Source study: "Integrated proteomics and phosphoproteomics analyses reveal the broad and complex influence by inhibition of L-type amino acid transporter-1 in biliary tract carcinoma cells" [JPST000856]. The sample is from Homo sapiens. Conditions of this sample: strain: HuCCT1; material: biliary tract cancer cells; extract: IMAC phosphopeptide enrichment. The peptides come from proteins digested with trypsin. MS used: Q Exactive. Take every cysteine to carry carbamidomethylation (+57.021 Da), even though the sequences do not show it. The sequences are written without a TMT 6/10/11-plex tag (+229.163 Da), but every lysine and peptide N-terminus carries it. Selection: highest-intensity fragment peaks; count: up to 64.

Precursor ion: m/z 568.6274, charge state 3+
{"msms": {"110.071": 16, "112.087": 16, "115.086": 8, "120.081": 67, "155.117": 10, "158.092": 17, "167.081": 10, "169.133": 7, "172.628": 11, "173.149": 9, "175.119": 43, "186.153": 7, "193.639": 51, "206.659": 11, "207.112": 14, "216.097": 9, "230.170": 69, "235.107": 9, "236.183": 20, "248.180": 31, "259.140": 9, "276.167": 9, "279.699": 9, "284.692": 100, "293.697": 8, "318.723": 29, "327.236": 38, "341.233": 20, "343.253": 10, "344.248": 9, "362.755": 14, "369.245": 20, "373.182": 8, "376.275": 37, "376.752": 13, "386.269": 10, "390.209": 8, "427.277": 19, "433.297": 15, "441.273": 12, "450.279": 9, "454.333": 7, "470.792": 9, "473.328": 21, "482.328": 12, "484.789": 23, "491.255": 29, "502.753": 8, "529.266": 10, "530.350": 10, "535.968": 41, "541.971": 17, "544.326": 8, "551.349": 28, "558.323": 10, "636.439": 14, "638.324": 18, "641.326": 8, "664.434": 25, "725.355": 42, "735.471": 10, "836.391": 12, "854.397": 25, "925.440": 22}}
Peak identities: immonium R-17 (112.087) | immonium F (120.081) | y1-17 (158.092) | y1 (175.119) | b1^2 (193.639) | internal SF-28 (207.112) | internal TN (216.097) | cleaved tag (230.170) | internal SF (235.107) | y2-17 (259.140) | y2 (276.167) | b3-98^2 (284.692) | b4-98^2 (341.233) | y3-17 (373.182) | b5-98^2 (376.752) | b1 (386.269) | y3 (390.209) | b6-98^2 (441.273) | b2-17 (482.328) | b7-98^2 (484.789) | y4 (491.255) | parent-98^3 (535.968) | b8-98^2 (558.323) | y5 (638.324) | y6 (725.355) | y7-18 (836.391) | y7 (854.397) | y8 (925.440)
Ranking:
  RLS[+79.9663]LAESFTNTR	0.99
PTMs: phosphorylation on S3; Calculated mass: 1702.8606 Da; Error: -0.2 ppm; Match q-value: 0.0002; Protein: Trafficking kinesin-binding protein 1 (TRAK1, Q9UPV9); Protein's organism: Homo sapiens; Neutral mass: 1702.860 Da; Residues whose order the peaks leave open: L2-L4